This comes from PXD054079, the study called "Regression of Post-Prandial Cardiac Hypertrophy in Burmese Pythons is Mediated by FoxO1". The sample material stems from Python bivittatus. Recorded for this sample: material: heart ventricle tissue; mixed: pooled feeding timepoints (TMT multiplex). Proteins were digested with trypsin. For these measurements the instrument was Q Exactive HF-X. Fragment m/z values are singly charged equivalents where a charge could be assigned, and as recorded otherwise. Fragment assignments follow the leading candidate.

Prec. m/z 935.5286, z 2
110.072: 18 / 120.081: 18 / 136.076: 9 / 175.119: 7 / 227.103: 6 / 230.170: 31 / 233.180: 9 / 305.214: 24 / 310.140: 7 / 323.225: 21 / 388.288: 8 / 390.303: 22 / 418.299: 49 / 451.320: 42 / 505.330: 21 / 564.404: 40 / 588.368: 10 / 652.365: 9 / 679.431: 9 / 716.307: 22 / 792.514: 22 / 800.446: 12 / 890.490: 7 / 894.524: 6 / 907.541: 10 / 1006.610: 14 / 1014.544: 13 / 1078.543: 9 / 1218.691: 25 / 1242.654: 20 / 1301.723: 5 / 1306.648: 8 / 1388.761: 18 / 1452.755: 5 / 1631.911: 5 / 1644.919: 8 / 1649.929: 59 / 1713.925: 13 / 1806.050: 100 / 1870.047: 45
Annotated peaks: cleaved tag 305.214, a_1 390.303, b_1 418.299, y_1 451.320, b_2 505.330, y_2 564.404, b_3-CH4SO 588.368, b_3 652.365, y_3 679.431, y_4 792.514, b_5-CH4SO 800.446, y_5 907.541, y_6 1006.610, b_7-CH4SO 1014.544, b_7 1078.543, y_8 1218.691, b_9-CH4SO 1242.654, y_9-CH4SO 1301.723, b_9 1306.648, y_10-CH4SO 1388.761, y_10 1452.755, precursor 1870.047
Peptide candidates:
1. [TMTpro]-ISM[Oxidation]PDVDLDLK[TMTpro] (confidence 99%)
Mods: a TMTpro tag on the N-terminus, oxidation on M3 and a TMTpro tag on K11 | Elemental formula: C70[13C]14H142N14[15N]4O26S | Monoisotopic mass: 1869.0414 Da | Mass error: +0.6 ppm | Intensity explained: 55% | Backbone bonds with an ion: 9 of 10 | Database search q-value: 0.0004 | Source protein: LOW QUALITY PROTEIN: neuroblast differentiation-associated protein AHNAK-like (LOC103063636, A0A9F5N5L0) | Position in protein: 357-367 | Order not shown by the fragments: P4-D5